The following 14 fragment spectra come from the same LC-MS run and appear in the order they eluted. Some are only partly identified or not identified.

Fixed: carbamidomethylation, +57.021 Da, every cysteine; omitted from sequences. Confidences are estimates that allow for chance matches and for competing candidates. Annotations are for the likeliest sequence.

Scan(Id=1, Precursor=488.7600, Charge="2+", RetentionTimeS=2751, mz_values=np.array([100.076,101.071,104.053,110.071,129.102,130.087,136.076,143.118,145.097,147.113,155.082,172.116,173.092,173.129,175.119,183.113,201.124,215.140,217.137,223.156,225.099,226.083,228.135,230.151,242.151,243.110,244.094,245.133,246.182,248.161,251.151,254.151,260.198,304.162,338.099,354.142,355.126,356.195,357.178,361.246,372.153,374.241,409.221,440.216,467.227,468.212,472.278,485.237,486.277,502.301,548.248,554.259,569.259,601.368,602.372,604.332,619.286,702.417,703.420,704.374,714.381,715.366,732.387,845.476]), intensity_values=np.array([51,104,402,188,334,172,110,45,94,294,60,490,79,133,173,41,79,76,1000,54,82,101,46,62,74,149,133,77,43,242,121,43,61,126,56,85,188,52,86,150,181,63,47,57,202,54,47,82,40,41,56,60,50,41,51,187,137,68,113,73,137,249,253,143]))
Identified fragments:
immonium Q: 101.071
immonium M: 104.053
y1-H2O: 129.102
y1-NH3: 130.087
y1: 147.113
int. LT: 215.140
a2: 217.137
int. NE-H2O: 226.083
y2-H2O: 230.151
int. LQ: 242.151
int. QN: 243.110
int. NE: 244.094
b2: 245.133
y2: 248.161
int. QNE-H2O: 354.142
int. LQN: 356.195
int. NEL: 357.178
y3: 361.246
int. QNE: 372.153
y4-H2O: 472.278
int. LQNE: 485.237
y5: 604.332
y6-H2O: 714.381
y6-NH3: 715.366
y6: 732.387
y7: 845.476
Putative peptide: MLQNELTK
Confidence: good
Other contenders: none close

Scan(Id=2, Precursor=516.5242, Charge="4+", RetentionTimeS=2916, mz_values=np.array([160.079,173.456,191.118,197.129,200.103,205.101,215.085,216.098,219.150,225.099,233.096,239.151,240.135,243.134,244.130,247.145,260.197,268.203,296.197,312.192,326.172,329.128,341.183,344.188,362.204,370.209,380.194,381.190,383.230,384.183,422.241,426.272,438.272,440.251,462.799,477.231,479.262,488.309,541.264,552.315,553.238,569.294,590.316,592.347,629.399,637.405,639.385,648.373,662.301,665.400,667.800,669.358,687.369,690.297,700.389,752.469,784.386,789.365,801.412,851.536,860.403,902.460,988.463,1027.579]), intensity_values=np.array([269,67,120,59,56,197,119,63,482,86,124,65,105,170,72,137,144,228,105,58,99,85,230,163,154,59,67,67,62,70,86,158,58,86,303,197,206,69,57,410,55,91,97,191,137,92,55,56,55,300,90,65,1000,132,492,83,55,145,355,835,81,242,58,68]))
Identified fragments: no ion series assigned
Putative peptide: no reliable match

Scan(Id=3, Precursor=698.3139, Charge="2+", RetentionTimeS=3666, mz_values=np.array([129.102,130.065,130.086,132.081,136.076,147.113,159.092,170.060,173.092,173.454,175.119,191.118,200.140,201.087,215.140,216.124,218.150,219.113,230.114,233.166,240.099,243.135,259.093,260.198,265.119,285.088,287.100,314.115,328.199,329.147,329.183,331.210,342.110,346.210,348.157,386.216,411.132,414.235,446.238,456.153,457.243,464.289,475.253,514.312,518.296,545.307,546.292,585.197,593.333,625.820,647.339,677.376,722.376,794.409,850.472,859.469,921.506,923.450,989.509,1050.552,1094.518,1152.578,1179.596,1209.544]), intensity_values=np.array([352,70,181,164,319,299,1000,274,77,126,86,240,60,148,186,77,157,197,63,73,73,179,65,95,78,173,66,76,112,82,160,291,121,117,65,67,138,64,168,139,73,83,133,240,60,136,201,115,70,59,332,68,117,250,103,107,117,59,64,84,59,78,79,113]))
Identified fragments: no ion series assigned
Putative peptide: unidentified

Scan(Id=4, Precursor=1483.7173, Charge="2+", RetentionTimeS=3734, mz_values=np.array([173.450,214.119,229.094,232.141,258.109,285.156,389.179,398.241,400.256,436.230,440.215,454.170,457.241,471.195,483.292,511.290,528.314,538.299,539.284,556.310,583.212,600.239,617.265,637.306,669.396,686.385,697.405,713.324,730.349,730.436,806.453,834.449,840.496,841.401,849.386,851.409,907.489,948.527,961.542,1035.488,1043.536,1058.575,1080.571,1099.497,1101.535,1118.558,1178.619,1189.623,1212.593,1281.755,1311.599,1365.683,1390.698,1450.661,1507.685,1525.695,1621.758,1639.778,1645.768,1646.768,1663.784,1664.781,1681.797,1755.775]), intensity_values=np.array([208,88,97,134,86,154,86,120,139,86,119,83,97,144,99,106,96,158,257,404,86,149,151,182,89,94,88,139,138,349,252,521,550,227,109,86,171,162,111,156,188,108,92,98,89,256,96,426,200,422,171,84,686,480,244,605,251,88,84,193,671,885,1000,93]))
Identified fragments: no ion series assigned
Putative peptide: no confident match

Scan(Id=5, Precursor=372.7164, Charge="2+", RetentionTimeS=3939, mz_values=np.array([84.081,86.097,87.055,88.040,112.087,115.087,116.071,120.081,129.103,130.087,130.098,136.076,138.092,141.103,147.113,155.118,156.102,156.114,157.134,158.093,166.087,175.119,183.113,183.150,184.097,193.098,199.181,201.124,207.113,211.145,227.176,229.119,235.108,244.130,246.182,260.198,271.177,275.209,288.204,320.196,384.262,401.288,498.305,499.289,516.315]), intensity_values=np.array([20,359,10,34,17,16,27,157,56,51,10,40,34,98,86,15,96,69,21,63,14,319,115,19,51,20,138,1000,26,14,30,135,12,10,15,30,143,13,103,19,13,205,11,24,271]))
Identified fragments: no ion series assigned
Putative peptide: none found

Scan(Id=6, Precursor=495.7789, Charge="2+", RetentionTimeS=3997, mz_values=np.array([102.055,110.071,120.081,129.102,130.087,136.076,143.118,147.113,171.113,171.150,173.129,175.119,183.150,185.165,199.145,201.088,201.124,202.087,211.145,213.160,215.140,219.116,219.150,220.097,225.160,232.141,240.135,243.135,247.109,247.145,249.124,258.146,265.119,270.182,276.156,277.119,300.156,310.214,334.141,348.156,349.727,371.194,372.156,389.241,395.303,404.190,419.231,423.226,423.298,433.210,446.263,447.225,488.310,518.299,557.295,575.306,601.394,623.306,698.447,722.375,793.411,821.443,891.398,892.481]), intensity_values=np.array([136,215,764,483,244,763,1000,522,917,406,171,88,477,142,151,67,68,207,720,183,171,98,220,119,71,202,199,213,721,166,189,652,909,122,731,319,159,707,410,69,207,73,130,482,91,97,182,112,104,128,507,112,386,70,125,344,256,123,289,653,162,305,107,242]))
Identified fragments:
a1: 102.055
y1-H2O: 129.102
y1-NH3: 130.087
immonium Y: 136.076
y1: 147.113
y2-H2O: 258.146
a2: 265.119
y2: 276.156
int. PLV: 310.214
y6++: 349.727
b3-H2O: 372.156
y3: 389.241
int. PLVI: 423.298
y4: 488.310
y5: 601.394
y6: 698.447
Putative peptide: EYPLVIEK
Confidence: firm
Other contenders: none close
Probable second peptide in the scan: VAVFEGIEK, charge 2, m/z 496.28; its peaks: b2 171.113, b3 270.182, y4 446.263, y5 575.306, y6 722.375, y7 821.443, y8 892.481

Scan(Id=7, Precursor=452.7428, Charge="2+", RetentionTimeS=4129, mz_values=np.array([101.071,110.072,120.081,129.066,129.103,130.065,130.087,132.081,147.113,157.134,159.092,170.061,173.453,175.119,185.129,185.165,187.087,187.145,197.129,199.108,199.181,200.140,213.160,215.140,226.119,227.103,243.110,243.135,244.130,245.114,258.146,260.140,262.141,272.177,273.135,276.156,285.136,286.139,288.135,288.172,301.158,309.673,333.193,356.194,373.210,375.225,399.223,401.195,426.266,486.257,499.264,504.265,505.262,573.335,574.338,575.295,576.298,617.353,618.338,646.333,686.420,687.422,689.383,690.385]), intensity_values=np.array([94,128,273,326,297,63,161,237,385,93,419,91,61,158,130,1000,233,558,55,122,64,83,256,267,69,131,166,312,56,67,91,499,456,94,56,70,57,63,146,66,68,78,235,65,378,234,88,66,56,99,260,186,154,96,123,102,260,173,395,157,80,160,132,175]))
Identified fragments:
y1-H2O: 129.103
y1-NH3: 130.087
y1: 147.113
immonium W: 159.092
y2-H2O: 244.130
y2-NH3: 245.114
a2: 260.140
y2: 262.141
b2: 288.135
y3: 375.225
y4-H2O: 486.257
y4: 504.265
y5: 617.353
Putative peptide: TWIEIDK
Confidence: good
Other contenders: none close

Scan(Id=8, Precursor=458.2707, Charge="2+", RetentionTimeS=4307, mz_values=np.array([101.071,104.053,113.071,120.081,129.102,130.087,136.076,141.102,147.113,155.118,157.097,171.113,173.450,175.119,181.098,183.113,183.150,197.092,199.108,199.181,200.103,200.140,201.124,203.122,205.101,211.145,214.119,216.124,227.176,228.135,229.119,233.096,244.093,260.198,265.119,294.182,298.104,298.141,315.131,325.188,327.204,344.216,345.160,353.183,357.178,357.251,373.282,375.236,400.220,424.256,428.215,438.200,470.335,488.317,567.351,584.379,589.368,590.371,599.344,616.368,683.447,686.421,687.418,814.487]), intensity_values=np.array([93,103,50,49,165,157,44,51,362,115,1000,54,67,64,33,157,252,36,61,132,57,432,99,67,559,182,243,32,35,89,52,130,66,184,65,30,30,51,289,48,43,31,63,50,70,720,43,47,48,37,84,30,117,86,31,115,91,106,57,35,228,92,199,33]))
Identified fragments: no ion series assigned
Putative peptide: none found

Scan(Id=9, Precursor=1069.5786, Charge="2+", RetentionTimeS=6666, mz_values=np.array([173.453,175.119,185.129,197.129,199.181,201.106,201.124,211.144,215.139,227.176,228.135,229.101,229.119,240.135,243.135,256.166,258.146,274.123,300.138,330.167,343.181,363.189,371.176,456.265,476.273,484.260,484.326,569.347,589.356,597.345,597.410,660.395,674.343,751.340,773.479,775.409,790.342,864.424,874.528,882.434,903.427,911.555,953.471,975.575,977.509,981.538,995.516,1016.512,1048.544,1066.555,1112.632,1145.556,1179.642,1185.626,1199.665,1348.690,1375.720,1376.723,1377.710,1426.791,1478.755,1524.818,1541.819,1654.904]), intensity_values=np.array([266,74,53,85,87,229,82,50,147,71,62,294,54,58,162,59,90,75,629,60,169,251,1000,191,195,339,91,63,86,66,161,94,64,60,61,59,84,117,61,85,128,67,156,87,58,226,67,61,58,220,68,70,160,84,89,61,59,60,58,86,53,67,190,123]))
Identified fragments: no ion series assigned
Putative peptide: unidentified

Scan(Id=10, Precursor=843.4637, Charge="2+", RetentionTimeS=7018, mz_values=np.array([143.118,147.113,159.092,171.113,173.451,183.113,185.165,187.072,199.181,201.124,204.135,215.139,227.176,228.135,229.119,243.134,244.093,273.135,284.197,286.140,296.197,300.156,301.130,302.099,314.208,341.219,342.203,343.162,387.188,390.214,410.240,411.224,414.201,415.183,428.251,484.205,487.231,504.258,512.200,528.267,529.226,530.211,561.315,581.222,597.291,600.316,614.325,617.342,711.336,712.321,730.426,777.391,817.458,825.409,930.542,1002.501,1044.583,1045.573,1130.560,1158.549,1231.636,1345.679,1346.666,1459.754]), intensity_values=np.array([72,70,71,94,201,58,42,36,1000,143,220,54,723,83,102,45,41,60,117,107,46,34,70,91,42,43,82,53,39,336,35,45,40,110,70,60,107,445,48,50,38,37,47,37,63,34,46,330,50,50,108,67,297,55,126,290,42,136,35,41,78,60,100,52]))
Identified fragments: no ion series assigned
Putative peptide: none found

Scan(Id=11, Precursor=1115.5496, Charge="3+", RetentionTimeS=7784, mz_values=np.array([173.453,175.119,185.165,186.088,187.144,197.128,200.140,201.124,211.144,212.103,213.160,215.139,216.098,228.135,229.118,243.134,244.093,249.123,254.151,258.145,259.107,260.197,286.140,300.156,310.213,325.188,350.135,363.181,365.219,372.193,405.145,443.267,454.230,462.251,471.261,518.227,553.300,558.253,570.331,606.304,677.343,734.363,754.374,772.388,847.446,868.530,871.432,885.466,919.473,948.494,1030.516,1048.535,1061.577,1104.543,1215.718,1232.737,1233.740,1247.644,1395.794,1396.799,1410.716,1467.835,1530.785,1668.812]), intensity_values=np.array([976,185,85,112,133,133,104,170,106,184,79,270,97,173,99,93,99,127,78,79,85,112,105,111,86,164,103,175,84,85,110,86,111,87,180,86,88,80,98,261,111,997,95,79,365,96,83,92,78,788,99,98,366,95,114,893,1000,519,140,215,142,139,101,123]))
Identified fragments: no ion series assigned
Putative peptide: unidentified

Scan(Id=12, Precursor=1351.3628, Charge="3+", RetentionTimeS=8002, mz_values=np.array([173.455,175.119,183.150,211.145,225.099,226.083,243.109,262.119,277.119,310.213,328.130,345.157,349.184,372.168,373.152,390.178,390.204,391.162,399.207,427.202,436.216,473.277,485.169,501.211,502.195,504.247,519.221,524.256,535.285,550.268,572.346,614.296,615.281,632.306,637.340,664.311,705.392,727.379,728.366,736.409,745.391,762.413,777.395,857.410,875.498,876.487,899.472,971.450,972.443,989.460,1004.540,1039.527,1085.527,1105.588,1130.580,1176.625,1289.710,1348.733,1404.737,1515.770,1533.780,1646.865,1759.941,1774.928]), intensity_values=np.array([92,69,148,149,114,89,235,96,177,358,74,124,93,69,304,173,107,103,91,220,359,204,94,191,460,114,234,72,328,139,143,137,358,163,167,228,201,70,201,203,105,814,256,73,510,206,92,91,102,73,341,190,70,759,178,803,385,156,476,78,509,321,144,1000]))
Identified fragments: no ion series assigned
Putative peptide: unassigned

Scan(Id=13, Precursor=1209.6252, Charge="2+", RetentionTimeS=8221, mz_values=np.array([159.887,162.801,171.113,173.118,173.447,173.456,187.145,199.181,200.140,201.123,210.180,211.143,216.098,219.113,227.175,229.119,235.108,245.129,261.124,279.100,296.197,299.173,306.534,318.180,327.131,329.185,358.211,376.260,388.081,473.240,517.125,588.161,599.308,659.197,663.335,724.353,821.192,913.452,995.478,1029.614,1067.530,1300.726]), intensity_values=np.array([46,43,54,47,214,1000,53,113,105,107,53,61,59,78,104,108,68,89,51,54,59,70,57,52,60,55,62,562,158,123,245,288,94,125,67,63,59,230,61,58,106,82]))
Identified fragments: no ion series assigned
Putative peptide: no peptide assigned

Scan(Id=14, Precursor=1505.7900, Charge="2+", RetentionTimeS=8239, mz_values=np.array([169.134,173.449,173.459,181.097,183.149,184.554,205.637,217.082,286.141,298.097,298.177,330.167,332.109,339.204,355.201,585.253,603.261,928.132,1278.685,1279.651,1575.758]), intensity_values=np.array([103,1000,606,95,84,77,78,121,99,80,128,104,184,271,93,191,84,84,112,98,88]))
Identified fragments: no ion series assigned
Putative peptide: none found

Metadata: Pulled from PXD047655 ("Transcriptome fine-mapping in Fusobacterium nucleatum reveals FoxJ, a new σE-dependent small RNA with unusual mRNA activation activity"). Taxon: Fusobacterium nucleatum subsp. nucleatum ATCC 23726. The sample: strain: ATCC 23726; material: cells; genome: NZ_CP028109.1. Digestion protease: trypsin. Spectra were acquired by HCD fragmentation; the instrument was Orbitrap Fusion.